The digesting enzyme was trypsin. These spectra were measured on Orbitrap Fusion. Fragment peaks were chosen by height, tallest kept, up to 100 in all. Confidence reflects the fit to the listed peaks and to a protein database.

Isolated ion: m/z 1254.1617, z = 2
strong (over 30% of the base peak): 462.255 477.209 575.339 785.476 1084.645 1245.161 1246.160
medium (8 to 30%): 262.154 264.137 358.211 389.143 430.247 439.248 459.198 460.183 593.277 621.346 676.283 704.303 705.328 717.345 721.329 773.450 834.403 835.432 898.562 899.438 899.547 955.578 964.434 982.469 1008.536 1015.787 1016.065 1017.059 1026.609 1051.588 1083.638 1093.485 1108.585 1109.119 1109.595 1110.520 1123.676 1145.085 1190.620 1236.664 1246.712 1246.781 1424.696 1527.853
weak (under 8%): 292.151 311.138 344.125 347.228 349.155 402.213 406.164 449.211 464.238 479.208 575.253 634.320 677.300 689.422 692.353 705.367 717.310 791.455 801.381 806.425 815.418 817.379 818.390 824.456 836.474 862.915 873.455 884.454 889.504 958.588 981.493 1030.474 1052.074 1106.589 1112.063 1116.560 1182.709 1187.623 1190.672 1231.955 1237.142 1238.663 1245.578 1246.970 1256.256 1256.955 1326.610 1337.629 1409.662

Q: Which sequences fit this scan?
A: QYNAPFLFETNVGAGLPIIDTVK [0.99]

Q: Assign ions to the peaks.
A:
| m/z | ion |
|---|---|
| 264.137 | a2 |
| 347.228 | y3 |
| 358.211 | int PFL |
| 389.143 | b3-NH3 |
| 406.164 | b3 |
| 449.211 | a4 |
| 459.198 | b4-H2O |
| 460.183 | b4-NH3 |
| 462.255 | y4 |
| 477.209 | b4 |
| 575.339 | y5 |
| 634.320 | int PFLFE |
| 704.303 | b6-NH3 |
| 721.329 | b6 |
| 785.476 | y7 |
| 817.379 | b7-NH3 |
| 834.403 | b7 |
| 898.562 | y8 |
| 955.578 | y9 |
| 981.493 | b8 |
| 1016.065 | y19(2+) |
| 1026.609 | y10 |
| 1051.588 | y20(2+) |
| 1083.638 | y11 |
| 1084.645 | y11 M+1 |
| 1093.485 | b9-NH3 |
| 1108.585 | y21(2+) |
| 1110.520 | b9 |
| 1182.709 | y12 |
| 1245.161 | precursor-H2O(2+) |
| 1424.696 | b12 |

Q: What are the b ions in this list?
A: b3, b4, b6, b7, b8, b9 and b12.

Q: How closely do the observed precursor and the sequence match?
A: Error in ppm: -0.8 (calculated m/z 1254.1627).